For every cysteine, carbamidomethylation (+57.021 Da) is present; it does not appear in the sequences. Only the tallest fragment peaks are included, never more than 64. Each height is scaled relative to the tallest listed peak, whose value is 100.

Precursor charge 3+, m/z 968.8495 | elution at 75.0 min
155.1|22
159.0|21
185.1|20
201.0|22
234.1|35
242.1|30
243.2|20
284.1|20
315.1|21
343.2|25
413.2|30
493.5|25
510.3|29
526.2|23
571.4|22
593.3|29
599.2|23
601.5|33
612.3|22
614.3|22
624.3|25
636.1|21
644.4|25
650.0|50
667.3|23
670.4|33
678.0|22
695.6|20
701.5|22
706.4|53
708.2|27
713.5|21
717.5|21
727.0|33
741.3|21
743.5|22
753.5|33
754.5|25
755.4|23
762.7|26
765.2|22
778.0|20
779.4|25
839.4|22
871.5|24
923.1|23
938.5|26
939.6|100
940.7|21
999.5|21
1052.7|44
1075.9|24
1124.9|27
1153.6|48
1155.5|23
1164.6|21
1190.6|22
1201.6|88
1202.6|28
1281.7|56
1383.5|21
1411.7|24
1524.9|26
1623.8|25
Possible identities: {"LAIIHCAGYSDPILVQTLWQDIIEK[Label:13C(6)15N(2)]": 0.99}
Modifications: a heavy SILAC label on K25
Formula: C127[13C]6H210N30[15N]2O38S
Calculated mass: 2903.5347 Da
Error: -2.7 ppm
Intensity explained: 43%
Backbone bonds with an ion: 15 of 24
Source protein: Nuclear pore complex protein Nup155 (NUP155, O75694)
Residues: 1203-1227
Protein's organism: Homo sapiens
Order not fixed by the main ion series: L1-A2, I3-A7, G8-Y9, S10-D11, Q20-D21
Assigned peaks: y7 939.6; b11 1201.6; y10 1281.7; b13++ 706.4; b12++ 650.0; y9 1153.6; y8 1052.7; b11++ 601.5; y6 753.5; y4 510.3; b11 isotope 1202.6; b14 1524.9; b7 779.4; b15 1623.8; b13 1411.7; y1 155.1; b9 999.5; y7 isotope 940.7; imm. W 159.0; b2 185.1; y2 284.1

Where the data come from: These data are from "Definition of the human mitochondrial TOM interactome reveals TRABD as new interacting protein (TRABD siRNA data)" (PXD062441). The analysed material came from Homo sapiens. The sample: strain: HEK293 Flp-In T-REx; material: whole cell lysate; medium: SILAC DMEM high glucose with 10% dialyzed FBS; time: 72 h after siRNA transfection; silac mix: TRABD siRNA versus non-targeting siRNA. Digest: trypsin. The measurements used Orbitrap Ascend as the mass spectrometer and HCD for fragmentation. Fragments were measured at unit resolution, so match them within 0.5 m/z.